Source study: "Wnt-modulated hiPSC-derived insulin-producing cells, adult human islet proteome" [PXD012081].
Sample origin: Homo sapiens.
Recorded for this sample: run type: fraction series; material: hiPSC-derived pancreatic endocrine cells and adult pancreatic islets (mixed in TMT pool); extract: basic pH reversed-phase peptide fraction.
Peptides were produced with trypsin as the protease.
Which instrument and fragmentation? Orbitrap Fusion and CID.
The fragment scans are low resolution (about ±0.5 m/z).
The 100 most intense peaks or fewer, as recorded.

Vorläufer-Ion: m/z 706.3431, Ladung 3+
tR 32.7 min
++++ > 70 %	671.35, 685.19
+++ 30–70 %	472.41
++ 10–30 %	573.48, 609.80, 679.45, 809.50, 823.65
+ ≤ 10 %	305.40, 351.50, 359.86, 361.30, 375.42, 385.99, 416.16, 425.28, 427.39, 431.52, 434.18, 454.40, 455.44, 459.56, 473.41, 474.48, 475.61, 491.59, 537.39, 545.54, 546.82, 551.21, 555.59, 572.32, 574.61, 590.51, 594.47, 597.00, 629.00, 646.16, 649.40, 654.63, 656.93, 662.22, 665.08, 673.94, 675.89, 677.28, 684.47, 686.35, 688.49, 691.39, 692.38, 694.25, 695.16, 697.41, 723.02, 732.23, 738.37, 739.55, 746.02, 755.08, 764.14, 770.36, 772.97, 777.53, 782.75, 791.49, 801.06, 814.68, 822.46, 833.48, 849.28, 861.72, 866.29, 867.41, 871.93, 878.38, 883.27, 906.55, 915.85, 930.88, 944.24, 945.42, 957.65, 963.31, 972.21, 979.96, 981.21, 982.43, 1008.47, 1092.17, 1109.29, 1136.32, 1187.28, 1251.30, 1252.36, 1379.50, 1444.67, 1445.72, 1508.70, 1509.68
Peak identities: 305.40 -> y_5++, 361.30 -> b_1, 472.41 -> y_4, 473.41 -> y_4 isotope, 491.59 -> y_8++, 573.48 -> b_3, 574.61 -> b_3 isotope, 684.47 -> b_4-NH3, 738.37 -> y_6, 739.55 -> y_6 isotope, 755.08 -> b_10++, 823.65 -> b_11++, 861.72 -> b_5, 972.21 -> b_14++, 1008.47 -> b_6, 1508.70 -> b_10, 1509.68 -> b_10 isotope
First choice: [+229.1629]-MLVQC[+57.0215]M[+15.9949]QDQEHPSIR
Assignment confidence: confident, 99%
Mods: a TMT 6/10/11-plex tag on the N-terminus, carbamidomethylation on C5 and oxidation on M6 | Monoisotopic mass: 2116.0067 Da | Bonds covered: 9 of 14 | Source protein: Importin-5 (IPO5, O00410) | Residues: 176-190 | Taxon: Homo sapiens